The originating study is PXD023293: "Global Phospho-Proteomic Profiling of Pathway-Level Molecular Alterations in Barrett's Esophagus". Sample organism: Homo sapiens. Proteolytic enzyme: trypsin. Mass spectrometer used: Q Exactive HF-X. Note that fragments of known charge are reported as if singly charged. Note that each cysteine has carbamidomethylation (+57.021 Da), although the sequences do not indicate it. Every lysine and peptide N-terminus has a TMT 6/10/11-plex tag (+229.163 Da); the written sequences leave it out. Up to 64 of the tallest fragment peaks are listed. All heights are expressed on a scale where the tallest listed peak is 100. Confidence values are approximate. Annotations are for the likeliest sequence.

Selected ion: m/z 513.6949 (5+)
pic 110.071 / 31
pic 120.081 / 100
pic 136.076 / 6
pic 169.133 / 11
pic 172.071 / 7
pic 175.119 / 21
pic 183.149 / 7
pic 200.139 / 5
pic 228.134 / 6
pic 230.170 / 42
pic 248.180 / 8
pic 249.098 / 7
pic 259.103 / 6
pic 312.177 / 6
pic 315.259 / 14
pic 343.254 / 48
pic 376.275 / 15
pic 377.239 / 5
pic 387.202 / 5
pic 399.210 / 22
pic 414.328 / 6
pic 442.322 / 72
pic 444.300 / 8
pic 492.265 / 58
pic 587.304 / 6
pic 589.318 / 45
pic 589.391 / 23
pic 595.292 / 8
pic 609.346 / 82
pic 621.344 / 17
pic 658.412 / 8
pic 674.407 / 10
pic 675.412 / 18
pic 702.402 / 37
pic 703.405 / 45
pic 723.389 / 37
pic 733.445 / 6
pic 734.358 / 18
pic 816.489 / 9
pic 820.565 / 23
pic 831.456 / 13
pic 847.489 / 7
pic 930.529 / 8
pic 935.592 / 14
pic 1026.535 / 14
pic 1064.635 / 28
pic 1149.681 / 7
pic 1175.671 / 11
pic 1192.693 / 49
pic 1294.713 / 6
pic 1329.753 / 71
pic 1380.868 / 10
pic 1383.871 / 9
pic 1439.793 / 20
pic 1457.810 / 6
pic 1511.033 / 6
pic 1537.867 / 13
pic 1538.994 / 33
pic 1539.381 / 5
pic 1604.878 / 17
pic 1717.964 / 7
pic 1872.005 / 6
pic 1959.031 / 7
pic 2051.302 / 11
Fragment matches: 120.08 [imm F], 442.32 [b2], 1329.75 [y7], 1192.69 [y6], 343.25 [b1], 230.17 [tag ion], 110.07 [imm H], 1064.64 [y5], 589.39 [b3], 820.57 [y3], 1439.79 [y8-H2O], 1604.88 [y9], 376.28 [y1], 935.59 [y4], 315.26 [a1], 1175.67 [y6-NH3], 658.41 [b4-H2O], 172.07 [int GN], 1959.03 [y13-NH3], 847.49 [b6], 1717.96 [y10], 228.13 [int NL], 733.45 [b5], 259.10 [int SGN], 1872.01 [y12-NH3], 1457.81 [y8], 414.33 [a2], 200.14 [int NL-CO]
Putative peptide: IVFSGNLFQHQEDSKK
Conf.: confident, 99%
Modified residues: only the fixed ones
Elemental formula: C108[13C]12H189N26[15N]3O32
Mass error: +0.5 ppm
Bond coverage: 13 of 15
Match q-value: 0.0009
Source protein: Protein Niban 2 (NIBAN2, Q96TA1)
Residues: 69-84
Species: Homo sapiens